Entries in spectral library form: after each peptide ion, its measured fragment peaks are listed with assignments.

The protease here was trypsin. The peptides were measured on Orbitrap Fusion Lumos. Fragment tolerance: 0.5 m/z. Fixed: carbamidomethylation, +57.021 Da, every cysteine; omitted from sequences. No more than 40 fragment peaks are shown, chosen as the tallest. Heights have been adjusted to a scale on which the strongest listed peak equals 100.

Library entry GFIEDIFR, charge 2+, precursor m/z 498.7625
175.08 5 y1
177.08 20 a2
205.08 9 b2
211.15 3
215.17 4
239.14 4
243.16 6
305.26 3 y2-NH3
312.40 3
322.24 5 y2
357.23 5
383.42 3
385.24 6
397.05 8 y6^2+
399.34 4
414.15 4
427.24 6
435.27 18 y3
437.25 4
441.43 4
448.81 3
452.33 5
454.32 5
462.34 4
470.39 5 y7^2+
471.29 7
480.18 6
481.12 14
483.74 3
550.33 36 y4
599.26 3
613.53 4
661.30 8 y5-H2O
679.35 100 y5
714.41 6
737.46 4
756.49 6
792.40 76 y6
827.47 6
881.52 4
Conf.: high